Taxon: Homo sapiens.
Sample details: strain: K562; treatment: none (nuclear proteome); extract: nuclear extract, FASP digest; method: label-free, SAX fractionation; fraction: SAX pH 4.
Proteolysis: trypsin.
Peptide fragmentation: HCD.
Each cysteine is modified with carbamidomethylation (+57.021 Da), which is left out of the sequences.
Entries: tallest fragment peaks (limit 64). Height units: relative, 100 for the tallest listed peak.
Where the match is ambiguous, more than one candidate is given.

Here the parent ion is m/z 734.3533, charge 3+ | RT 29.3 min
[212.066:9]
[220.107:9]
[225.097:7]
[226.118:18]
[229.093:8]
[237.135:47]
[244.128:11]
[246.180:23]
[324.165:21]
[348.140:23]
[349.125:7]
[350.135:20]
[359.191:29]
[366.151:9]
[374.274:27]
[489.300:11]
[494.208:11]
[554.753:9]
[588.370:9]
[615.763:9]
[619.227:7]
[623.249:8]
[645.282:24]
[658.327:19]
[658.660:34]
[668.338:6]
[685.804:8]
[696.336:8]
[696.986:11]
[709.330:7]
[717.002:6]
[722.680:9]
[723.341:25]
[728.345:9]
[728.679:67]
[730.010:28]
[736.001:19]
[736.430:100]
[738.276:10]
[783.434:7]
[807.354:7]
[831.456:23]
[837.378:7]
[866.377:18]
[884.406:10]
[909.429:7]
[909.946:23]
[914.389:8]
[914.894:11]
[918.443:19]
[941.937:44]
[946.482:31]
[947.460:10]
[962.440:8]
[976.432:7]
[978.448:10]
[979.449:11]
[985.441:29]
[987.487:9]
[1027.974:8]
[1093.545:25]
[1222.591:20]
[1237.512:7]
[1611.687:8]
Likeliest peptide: NNHQEDKIEFDNEVDKVK
Chance of being right: 99%
Alternatives: -
Modified residues: none
Chemical formula: C93H145N27O35
Share of listed intensity explained: 50%
Protein: Receptor-type tyrosine-protein phosphatase C (PTPRC, P08575)
Location: 1239-1256
Species: Homo sapiens
Peak annotations: b2-NH3 = 212.066 | b2 = 229.093 | internal DK = 244.128 | y2 = 246.180 | b3-H2O = 348.140 | b3-NH3 = 349.125 | b3 = 366.151 | y3 = 374.274 | y4 = 489.300 | b4 = 494.208 | b9²⁺ = 554.753 | y5 = 588.370 | b5 = 623.249 | y16³⁺ = 658.327 | y16³⁺ isotope = 658.660 | y11²⁺ = 668.338 | b11²⁺ = 685.804 | y17³⁺ = 696.336 | prec-H2O³⁺ = 728.345 | prec-NH3³⁺ = 728.679 | b6 = 738.276 | b13²⁺ = 807.354 | y7 = 831.456 | b7 = 866.377 | y15-NH3²⁺ = 909.946 | b15²⁺ = 914.389 | b15²⁺ isotope = 914.894 | y15²⁺ = 918.443 | y8 = 946.482 | b8-NH3 = 962.440 | b16²⁺ = 978.448 | b8 = 979.449 | b17²⁺ = 1027.974 | y9 = 1093.545 | y10 = 1222.591